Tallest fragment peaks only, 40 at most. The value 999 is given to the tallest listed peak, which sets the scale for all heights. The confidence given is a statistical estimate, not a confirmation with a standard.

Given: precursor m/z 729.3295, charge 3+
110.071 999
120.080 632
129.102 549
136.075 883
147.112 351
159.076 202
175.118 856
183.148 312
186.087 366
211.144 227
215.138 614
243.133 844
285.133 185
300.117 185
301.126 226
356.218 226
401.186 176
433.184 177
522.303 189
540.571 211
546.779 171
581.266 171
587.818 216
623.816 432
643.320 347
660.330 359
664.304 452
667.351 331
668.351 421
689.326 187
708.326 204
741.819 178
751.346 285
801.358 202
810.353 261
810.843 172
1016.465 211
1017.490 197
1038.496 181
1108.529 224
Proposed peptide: IELFHYQDGAFHM(+15.99)QYDR
ID confidence: fairly confident
PTMs: oxidation on M13
Elemental formula: C99H136N26O29S
Calculated monoisotopic mass: 2184.9687 Da
Precursor mass error: -0.9 ppm
Bond coverage: 5 of 16
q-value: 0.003
Source protein: Protein disulfide-isomerase A5 (Pdia5, Q921X9)
Location: 106-122
Neutral mass: 2184.967 Da
Order taken from the database: I1-E2, F4-F11, H12-M13, Q14-D16
Explained peaks: 175.12 [y1], 581.27 [y4], 433.18 [y6++], 243.13 [b2], 356.22 [b3], 664.30 [y5-CH4SO], 801.36 [y6-CH4SO], 401.19 [y6-CH4SO++], 215.14 [a2], 110.07 [imm H], 120.08 [imm F], 136.08 [imm Y]

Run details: Organism of origin: Mus musculus. Experimental condition: material: primary hepatocytes; genotype: overexpression of human CHCHD2 (adenovirus); extract: co-immunoprecipitation eluate. Digestion was done with trypsin. Instrument for these spectra: Q Exactive HF.